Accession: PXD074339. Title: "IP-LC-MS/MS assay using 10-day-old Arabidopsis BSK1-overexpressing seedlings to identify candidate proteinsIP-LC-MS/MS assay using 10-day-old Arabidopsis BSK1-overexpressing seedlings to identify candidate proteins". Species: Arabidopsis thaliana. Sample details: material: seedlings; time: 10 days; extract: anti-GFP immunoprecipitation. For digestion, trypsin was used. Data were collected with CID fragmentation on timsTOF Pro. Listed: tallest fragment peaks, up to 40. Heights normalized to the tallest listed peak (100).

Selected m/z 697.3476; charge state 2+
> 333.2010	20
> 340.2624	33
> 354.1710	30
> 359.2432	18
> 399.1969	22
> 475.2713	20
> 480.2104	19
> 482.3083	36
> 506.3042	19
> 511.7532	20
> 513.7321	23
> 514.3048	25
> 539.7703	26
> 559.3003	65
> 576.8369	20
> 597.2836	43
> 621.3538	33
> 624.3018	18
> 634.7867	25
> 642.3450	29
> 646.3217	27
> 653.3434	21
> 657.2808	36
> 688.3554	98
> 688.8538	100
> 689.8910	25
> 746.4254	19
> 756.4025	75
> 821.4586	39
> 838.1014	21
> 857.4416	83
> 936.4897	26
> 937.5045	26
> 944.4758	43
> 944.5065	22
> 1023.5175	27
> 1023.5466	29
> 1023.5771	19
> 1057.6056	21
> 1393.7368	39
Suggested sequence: QELSDTVFDIAR (medium, 70%); else another sequence or form (very low, 30%)
Precursor neutral mass: 1392.681 Da
Assignments: b3-NH3 354.1710, y3 359.2432, b6-NH3 657.2808, parent-H2O(2+) 688.3554, parent-H2O(2+) iso1 688.8538, y7 821.4586, y8 936.4897, y9 1023.5175